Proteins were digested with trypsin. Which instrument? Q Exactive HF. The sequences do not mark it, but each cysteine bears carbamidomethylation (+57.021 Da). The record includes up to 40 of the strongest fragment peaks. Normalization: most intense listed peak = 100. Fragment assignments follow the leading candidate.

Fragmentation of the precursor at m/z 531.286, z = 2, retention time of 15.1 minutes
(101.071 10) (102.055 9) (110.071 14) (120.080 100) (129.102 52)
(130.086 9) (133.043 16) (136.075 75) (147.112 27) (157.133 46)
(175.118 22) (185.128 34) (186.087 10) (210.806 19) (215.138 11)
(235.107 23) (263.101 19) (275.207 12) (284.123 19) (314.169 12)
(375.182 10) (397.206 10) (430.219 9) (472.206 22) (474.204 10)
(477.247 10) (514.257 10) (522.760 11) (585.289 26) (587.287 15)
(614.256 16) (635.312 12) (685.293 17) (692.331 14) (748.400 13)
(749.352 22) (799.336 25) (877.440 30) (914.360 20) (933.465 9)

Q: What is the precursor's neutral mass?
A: It is 1060.557 Da, since (m/z − 1.00728) × 2 gives that value.

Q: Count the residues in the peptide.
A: The peptide is 9 residues long.

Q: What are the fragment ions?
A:
y1 +K: 147.112
y2 +K: 275.207
y5 +CAE: 635.312
y6 +L: 748.400
y7 +E: 877.440
b2 +AL: 185.128
b3 +E: 314.169
b5 +LC: 587.287
y1-H2O: 129.102
y1-NH3: 130.086
y7-H2O++: 430.219
a2: 157.133
imm. E: 102.055
imm. C(cam): 133.043

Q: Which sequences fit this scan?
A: ALELCAEKK
Confidence: 0.99